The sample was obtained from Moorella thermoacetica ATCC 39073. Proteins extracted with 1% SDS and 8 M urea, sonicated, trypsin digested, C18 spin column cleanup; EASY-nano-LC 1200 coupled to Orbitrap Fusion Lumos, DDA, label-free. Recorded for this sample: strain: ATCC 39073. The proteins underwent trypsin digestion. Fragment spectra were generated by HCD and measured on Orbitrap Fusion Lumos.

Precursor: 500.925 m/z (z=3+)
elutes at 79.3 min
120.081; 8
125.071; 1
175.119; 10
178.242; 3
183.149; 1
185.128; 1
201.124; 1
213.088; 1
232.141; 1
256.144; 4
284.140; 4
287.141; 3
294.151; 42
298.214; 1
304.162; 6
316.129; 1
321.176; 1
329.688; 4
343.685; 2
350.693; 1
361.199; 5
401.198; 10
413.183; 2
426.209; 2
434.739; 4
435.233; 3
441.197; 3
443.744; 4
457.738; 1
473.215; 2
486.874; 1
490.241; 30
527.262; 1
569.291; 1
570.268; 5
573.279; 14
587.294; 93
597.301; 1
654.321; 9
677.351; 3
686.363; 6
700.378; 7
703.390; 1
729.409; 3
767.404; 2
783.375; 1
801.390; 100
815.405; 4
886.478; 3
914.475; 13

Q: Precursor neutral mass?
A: Take the m/z, subtract 1.00728, multiply what remains by 3, and you get 1499.753 Da.

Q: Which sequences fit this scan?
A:
  FGRPDLDLPWER (prob. 99%)

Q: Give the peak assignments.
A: {"Imm-F": 120.081, "y1": 175.119, "internal PD": 213.088, "internal PW-CO": 256.144, "internal PW": 284.140, "b5++": 287.141, "y4++": 294.151, "y2": 304.162, "internal WE": 316.129, "b6++": 343.685, "y5++": 350.693, "b3": 361.199, "b7++": 401.198, "internal PWE": 413.183, "internal GRPD": 426.209, "internal PDLD": 441.197, "b8++": 457.738, "y3-NH3": 473.215, "y3": 490.241, "y4-NH3": 570.268, "b5": 573.279, "y4": 587.294, "y11++": 677.351, "b6": 686.363, "y5": 700.378, "b7-H2O": 783.375, "b7": 801.390, "y6": 815.405, "a8": 886.478, "b8": 914.475}

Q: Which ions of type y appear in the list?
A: y1, y2, y3, y4, y5, y6 and y11.

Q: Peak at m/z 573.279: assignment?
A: For m/z 573.279, the assignment is b5: the first 5 residues (FGRPD), charge 1+.